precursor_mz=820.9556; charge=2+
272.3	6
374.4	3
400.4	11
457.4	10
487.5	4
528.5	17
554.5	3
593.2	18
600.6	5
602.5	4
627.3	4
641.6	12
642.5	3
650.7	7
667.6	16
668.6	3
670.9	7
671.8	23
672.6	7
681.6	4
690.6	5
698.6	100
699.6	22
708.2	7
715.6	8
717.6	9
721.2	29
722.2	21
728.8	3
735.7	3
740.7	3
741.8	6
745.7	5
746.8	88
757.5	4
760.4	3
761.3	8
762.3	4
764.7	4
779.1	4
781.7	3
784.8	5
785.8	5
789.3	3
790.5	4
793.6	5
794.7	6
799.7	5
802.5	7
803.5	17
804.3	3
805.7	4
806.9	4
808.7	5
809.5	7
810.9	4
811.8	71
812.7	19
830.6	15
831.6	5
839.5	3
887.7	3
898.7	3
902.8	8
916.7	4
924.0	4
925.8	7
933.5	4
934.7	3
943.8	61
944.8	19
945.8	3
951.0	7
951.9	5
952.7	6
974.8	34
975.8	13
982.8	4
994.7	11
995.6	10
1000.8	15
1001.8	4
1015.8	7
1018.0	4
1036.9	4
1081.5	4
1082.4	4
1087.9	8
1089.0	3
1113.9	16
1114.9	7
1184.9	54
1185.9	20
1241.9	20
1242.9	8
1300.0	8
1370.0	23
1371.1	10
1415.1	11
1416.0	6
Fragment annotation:
400.4: y3+
528.5: y4+
641.6: y5+
698.6: y6+
811.8: y7+
974.8: y8+
1087.9: y9+
1184.9: y10+
593.2: y10++
1300.0: y11+
1415.1: y12+
764.7: y13++
457.4: b4+
554.5: b5+
667.6: b6+
830.6: b7+
943.8: b8+
1000.8: b9+
1113.9: b10+
1241.9: b11+
1370.0: b12+
681.6: y6-NH3+
794.7: y7-NH3+
925.8: b8-H2O+
982.8: b9-H2O+
642.5: y5+ isotope
668.6: b6+ isotope
699.6: y6+ isotope
812.7: y7+ isotope
831.6: b7+ isotope
944.8: b8+ isotope
975.8: y8+ isotope
1001.8: b9+ isotope
1089.0: y9+ isotope
1114.9: b10+ isotope
1185.9: y10+ isotope
1242.9: b11+ isotope
1371.1: b12+ isotope
1416.0: y12+ isotope
Leading candidate: LLDDPLYLGLQQPR
ID confidence: confident
Modifications: none; Calculated mass: 1639.8934 Da; Precursor error: +2.0 ppm; Intensity explained: 60%; Backbone bonds with an ion: 12 of 13; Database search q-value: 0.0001; Precursor neutral mass: 1639.897 Da

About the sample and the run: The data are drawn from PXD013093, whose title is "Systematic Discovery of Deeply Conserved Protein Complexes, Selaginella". Material from Selaginella moellendorffii was analysed. Experimental condition: run type: fraction series; material: green tissue; extract: native protein extract, size exclusion chromatography; fraction: SEC fraction 20. Proteins were digested with trypsin. Spectrometer: Orbitrap Fusion Lumos. Fragment m/z values are accurate only to about 0.5.